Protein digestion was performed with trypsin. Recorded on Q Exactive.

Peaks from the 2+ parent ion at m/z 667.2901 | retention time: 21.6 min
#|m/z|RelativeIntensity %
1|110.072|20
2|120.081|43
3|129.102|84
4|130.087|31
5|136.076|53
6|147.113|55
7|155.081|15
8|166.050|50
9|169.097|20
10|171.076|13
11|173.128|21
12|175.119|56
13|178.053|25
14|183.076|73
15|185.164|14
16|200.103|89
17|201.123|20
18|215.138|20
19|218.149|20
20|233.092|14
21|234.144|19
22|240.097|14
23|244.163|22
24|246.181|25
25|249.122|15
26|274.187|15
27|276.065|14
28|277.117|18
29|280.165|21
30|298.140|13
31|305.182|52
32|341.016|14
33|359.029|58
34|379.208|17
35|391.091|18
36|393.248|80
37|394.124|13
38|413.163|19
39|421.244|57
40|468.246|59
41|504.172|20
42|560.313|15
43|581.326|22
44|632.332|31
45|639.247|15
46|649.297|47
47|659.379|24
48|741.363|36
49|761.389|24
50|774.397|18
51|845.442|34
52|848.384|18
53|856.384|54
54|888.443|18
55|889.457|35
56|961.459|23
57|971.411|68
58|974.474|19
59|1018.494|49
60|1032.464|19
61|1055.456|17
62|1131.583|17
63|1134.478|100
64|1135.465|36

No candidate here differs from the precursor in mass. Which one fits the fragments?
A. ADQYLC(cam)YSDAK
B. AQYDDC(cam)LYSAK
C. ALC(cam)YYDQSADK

Answer B: AQYDDC(cam)LYSAK.

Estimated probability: 0.99
Assigned peaks: 147.11 y1; 218.15 y2; 305.18 y3; 468.25 y4; 581.33 y5; 741.36 y6; 856.38 y7; 971.41 y8; 1134.48 y9; 200.10 b2; 129.10 y1-H2O; 130.09 y1-NH3; 201.12 y2-NH3; 183.08 b2-NH3; 391.09 internal DDC(cam); 394.12 internal YDD; 504.17 internal DDC(cam)L; 136.08 Imm-Y